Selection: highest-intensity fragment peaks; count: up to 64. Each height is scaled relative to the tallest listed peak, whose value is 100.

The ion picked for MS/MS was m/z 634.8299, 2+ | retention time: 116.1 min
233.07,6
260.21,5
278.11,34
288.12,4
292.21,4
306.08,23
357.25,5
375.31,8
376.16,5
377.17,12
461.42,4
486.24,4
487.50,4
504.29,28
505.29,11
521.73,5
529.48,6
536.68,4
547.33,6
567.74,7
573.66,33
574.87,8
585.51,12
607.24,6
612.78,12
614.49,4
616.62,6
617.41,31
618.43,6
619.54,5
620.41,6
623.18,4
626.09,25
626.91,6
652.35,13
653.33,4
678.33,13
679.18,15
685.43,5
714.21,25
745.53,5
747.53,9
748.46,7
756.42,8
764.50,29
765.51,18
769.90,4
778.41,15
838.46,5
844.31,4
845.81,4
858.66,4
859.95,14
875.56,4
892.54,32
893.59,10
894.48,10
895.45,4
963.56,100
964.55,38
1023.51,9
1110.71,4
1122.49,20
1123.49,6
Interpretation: [Carbamidomethyl]-TFAQFLEEVK (fairly confident)
Modifications: carbamidomethylation on the N-terminus
Chemical formula: C59H89N13O18
Mass error: +0.3 ppm
Backbone bonds with an ion: 9 of 9
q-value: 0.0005
Organism: Bacillus subtilis
Precursor neutral mass: 1267.645 Da
Residues whose order the peaks leave open: none
Ion assignments: y(3) (375.31), y(4) (504.29), y(5) (617.41), y(6) (764.50), y(7) (892.54), y(8) (963.56), y(9) (1110.71), b(2) (306.08), b(3) (377.17), b(4) (505.29), b(5) (652.35), b(7) (894.48), b(8) (1023.51), b(9) (1122.49), y(3)-H2O (357.25), y(4)-H2O (486.24), y(7)-NH3 (875.56), b(2)-H2O (288.12), a(2) (278.11), y(6)-NH3 or b(6)-H2O (747.53), parent-H2O^2+ (626.09), y(5) isotope (618.43), b(5) isotope (653.33), y(7) isotope (893.59), b(7) isotope (895.45), y(8) isotope (964.55), b(9) isotope (1123.49)

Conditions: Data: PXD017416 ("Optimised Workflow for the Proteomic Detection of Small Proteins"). Organism: Bacillus subtilis subsp. subtilis str. 168. The sample: strain: 168 trp+; material: cells; extract: trypsin digest; method: LTQ Orbitrap Elite, CID. The proteins had been digested by trypsin. Precursor fragmentation: CID. MS2 resolution: low (0.5 m/z tolerance).